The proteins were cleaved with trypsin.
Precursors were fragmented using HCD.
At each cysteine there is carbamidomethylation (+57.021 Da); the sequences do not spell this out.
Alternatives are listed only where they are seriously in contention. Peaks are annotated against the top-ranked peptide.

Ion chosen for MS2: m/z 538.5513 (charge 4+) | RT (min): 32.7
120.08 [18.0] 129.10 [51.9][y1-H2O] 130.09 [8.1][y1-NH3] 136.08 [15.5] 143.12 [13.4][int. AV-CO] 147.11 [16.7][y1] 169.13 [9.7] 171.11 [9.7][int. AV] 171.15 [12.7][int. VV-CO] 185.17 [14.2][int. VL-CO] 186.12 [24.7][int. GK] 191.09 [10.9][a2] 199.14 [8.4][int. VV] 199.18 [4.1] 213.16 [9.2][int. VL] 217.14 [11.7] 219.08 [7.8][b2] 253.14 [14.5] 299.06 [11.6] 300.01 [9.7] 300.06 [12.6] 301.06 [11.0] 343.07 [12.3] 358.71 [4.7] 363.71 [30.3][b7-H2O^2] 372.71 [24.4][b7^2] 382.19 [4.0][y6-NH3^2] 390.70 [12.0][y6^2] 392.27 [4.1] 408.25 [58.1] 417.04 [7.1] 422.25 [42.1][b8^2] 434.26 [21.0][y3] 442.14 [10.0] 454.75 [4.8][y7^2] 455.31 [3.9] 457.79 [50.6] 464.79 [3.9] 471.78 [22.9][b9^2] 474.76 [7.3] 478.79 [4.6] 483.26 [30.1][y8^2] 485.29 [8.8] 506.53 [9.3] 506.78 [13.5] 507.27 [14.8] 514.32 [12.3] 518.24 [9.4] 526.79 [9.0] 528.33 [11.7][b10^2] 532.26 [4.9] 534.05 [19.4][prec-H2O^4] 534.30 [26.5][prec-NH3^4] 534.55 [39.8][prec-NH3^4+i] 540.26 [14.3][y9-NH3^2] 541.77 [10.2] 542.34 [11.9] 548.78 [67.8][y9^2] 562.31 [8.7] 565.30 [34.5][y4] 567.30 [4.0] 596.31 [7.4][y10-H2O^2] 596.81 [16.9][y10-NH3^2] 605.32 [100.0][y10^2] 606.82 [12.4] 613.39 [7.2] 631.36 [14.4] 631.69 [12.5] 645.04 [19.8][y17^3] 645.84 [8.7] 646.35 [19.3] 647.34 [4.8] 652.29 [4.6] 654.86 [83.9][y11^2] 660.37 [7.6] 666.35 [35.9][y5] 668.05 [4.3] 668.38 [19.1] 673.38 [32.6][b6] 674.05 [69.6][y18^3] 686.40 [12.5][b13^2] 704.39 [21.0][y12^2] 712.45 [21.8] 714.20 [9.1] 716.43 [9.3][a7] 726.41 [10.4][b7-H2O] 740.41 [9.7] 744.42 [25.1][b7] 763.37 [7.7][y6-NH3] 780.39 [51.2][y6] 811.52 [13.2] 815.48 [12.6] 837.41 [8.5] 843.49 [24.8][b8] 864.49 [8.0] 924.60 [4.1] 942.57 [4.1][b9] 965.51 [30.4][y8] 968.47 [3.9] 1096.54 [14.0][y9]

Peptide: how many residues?
19 amino acid residues.

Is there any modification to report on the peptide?
Negative.

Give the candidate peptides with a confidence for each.
MSLRGKAVVLMGKNTMMRK
Assignment confidence: 99%

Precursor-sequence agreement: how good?
The error is +4.1 ppm, given a calculated m/z of 538.5491.

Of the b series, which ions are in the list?
b2, b6, b7, b8, b9, b10 and b13.